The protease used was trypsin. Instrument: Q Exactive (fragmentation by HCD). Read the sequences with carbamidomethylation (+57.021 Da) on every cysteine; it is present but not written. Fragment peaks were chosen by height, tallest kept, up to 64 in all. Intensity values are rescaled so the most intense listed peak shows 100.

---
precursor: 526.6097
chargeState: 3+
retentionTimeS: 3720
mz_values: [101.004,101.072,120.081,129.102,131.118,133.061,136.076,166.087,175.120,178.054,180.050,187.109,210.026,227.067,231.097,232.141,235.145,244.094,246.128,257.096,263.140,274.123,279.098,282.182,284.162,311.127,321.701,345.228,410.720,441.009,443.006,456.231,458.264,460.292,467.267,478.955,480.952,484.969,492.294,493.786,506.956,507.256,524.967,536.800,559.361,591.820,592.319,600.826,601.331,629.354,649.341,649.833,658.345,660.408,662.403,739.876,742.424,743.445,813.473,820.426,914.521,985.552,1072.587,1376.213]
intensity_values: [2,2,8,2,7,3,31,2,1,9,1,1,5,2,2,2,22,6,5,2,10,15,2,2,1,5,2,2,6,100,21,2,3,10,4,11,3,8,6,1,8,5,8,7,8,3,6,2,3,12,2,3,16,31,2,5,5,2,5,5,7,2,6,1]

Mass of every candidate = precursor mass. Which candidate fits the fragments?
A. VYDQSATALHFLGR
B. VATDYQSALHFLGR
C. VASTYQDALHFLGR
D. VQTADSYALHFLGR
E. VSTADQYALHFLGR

Answer: A, VYDQSATALHFLGR.

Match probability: 99%
Fragment ions:
mz,ion
136.076,imm Y
235.145,a2
658.345,y12++
629.354,y5
263.140,b2
120.081,imm F
914.521,y8
536.800,y10++
492.294,y4
1072.587,y10
592.319,y11-NH3++
739.876,y13++
813.473,y7
742.424,y6
601.331,y11++ isotope
591.820,y11-H2O++
649.833,y12-NH3++
232.141,y2
600.826,y11++
985.552,y9
101.072,imm Q
649.341,y12-H2O++
345.228,y3
175.120,y1